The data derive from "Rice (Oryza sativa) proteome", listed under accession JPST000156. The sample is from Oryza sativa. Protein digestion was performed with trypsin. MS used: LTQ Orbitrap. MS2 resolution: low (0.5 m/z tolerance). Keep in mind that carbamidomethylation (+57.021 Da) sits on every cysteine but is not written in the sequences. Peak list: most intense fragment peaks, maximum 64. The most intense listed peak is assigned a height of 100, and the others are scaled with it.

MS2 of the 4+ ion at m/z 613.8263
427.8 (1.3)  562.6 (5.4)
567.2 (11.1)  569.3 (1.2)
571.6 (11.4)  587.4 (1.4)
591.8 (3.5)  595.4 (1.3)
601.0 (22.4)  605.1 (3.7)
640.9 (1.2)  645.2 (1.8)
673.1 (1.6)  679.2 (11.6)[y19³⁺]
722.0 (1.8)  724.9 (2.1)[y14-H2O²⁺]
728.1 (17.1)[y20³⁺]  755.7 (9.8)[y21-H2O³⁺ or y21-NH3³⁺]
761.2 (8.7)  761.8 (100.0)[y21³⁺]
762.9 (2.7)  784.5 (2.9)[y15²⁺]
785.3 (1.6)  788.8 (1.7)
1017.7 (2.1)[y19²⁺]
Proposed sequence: AVTFTDLHTADGLKALEQHLSGK (fairly high, 90%)
Calculated mass: 2451.2758 Da | Precursor mass error: +0.1 ppm | Backbone bonds with an ion: 4 of 22 | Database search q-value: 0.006